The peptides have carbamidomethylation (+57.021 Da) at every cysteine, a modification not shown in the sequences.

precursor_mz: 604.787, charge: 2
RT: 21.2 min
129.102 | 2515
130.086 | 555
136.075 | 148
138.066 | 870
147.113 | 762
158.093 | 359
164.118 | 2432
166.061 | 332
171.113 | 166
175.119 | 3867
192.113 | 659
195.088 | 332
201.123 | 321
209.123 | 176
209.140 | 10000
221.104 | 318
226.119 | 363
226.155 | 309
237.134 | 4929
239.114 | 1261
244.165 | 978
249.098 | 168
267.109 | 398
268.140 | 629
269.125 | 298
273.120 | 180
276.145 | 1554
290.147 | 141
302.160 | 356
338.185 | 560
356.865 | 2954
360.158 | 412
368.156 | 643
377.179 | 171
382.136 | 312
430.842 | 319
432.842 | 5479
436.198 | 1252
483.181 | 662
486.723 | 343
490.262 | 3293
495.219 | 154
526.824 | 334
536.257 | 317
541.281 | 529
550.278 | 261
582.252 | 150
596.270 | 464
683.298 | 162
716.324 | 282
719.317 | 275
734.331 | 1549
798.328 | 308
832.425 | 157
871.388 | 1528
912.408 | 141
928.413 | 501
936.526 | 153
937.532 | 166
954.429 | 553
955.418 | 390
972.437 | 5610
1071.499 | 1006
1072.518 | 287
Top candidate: HVTHEDLSDR
P(correct): 0.99
Elemental formula: C49H77N17O19; Calculated monoisotopic mass: 1207.5582 Da; Share of listed intensity explained: 62%; Cleavages seen: 8 of 9; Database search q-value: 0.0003; Organism: Treponema denticola
Peak assignments:
a2: 209.140
y8: 972.437
b2: 237.134
y1: 175.119
y4: 490.262
y6: 734.331
y7: 871.388
int(TH): 239.114
y7++: 436.198
y9: 1071.499
int(THED): 483.181
int(THE): 368.156
b3: 338.185
y8-H2O: 954.429
p-NH3++: 596.270
b6++: 360.158
int(HE): 267.109
y8-NH3: 955.418
y1-NH3: 158.093
y8++: 486.723
int(VT): 201.123
int(TH-H2O): 221.104
y9++: 536.257
int(HED): 382.136
y6-H2O: 716.324
b6: 719.317
y2-NH3: 273.120
y3: 377.179
int(HE-H2O): 249.098
int(HEDL): 495.219
y2: 290.147

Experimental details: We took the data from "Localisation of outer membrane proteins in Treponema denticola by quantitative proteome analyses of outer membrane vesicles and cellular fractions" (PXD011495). Origin (species): Treponema denticola ATCC 35405. Sample details: strain: ATCC 35405. Peptides were generated by digestion with trypsin. The peptide ions were fragmented by HCD; the mass spectrometer was Q Exactive.